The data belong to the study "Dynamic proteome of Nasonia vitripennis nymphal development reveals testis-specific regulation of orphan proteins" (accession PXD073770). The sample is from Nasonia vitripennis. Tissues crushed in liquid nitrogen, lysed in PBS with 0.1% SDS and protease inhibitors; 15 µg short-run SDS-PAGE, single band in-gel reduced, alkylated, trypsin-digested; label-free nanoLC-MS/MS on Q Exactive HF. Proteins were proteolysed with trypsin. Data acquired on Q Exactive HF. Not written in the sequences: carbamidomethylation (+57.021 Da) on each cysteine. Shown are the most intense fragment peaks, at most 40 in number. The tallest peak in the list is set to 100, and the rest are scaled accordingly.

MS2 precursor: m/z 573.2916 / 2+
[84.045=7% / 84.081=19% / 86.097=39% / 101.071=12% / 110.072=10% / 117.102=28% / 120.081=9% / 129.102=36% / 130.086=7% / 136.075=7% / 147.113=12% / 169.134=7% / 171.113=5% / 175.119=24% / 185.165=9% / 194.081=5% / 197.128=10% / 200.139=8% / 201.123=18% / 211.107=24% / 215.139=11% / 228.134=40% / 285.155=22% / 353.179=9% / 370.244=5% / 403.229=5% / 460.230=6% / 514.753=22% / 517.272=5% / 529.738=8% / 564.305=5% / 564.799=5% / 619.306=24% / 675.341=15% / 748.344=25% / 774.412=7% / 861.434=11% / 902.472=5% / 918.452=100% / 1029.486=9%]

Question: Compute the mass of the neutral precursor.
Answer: 1144.569 Da, found by subtracting 1.00728 from the m/z and multiplying the difference by 2.

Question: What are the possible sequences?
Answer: VQGLESEVER
How sure: very high, 99%

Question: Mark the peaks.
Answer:
mz,ion
84.05,Imm-E-H2O
86.10,Imm-L/I
101.07,Imm-Q
171.11,int. GL
175.12,y1
200.14,a2
211.11,b2-NH3
228.13,b2
285.16,b3
403.23,y3
514.75,y9-H2O++
619.31,y5
748.34,y6
861.43,y7
918.45,y8
1029.49,y9-NH3
Likely interfering peptide: EIQVSAVQDR [z=2] - y4 517.27, y6 675.34, y7 774.41, y8 902.47